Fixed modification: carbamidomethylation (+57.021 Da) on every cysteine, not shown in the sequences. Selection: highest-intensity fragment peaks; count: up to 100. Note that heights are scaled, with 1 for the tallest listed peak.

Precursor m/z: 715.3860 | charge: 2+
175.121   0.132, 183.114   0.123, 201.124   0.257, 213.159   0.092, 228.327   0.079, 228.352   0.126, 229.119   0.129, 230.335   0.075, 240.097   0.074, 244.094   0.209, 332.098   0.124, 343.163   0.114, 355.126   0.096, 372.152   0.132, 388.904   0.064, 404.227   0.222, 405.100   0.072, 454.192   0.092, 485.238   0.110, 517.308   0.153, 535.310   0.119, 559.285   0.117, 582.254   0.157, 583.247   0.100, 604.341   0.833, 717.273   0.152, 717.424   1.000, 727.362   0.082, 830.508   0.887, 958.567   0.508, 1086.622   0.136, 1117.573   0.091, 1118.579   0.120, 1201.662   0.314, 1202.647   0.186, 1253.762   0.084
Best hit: EVDQQLLSIQTR, probability 99%
Formula: C60H104N18O22
Error: +0.1 ppm
Share of listed intensity explained: 75%
Bonds covered: 9 of 11
Precursor neutral mass: 1428.757 Da
Marked peaks:
| m/z | ion |
|---|---|
| 717.424 | y6 |
| 830.508 | y7 |
| 604.341 | y5 |
| 958.567 | y8 |
| 1201.662 | y10 |
| 201.124 | a2 |
| 404.227 | y3 |
| 244.094 | int. DQ |
| 582.254 | b5-H2O |
| 517.308 | y4 |
| 1086.622 | y9 |
| 175.121 | y1 |
| 372.152 | int. DQQ |
| 229.119 | b2 |
| 535.310 | y9-NH3^2+ |
| 343.163 | int. VDQ |
| 485.238 | int. DQQL |
| 454.192 | b4-H2O |

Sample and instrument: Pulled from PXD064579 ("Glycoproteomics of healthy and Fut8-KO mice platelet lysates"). Sample source (organism): Mus musculus. The study checks by N-glycoproteomics whether knocking out Fut8, the enzyme that adds core fucose, removes core fucosylation from mouse platelet proteins. Platelet lysates from healthy wild-type mice (n = 3) and Fut8 knockout mice (n = 3) were compared. Digestion was done with trypsin. Recorded with HCD fragmentation (instrument: Orbitrap Exploris 480).